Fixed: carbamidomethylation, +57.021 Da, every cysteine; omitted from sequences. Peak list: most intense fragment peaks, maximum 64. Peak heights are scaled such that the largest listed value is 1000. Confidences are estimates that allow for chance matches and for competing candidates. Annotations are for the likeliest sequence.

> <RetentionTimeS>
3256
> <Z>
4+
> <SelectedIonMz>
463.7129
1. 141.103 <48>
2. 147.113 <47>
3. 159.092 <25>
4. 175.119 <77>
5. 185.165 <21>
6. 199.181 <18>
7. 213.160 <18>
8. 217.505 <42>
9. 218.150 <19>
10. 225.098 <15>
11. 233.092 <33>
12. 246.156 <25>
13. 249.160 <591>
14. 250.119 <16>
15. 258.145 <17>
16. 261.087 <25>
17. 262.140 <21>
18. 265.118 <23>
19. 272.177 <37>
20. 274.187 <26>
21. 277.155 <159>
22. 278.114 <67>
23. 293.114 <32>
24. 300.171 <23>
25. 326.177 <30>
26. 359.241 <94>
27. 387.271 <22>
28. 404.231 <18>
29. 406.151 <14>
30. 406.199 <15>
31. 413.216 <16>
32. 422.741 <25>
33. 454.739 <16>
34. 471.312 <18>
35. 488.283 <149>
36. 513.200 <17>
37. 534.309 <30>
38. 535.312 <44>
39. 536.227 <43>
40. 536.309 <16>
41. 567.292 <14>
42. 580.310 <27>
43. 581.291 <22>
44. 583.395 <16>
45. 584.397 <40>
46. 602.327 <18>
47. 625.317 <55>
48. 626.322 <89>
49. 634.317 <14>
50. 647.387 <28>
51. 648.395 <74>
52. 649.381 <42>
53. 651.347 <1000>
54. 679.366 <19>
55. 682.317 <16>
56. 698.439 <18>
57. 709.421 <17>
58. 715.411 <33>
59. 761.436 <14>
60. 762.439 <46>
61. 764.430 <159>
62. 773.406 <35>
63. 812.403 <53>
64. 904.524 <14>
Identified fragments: 147.11 y_1; 218.15 y_2; 404.23 y_3; 567.29 y_4; 682.32 y_5; 536.23 b_9^2; 159.09 imm W
Assignment: FLHDDRDDGVDYWAK (0.90)
Modifications: none
Elemental formula: C83H114N22O27
Precursor error: +0.1 ppm
Intensity explained: 5%
Bond coverage: 6 of 14
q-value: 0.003
Stretches of unproven order: F1-G9

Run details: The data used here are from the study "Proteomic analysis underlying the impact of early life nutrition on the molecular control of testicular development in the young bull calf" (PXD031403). The sample material stems from Bos taurus. The sample: material: testes parenchyma. Protease: trypsin. Which instrument and fragmentation? Q Exactive and HCD.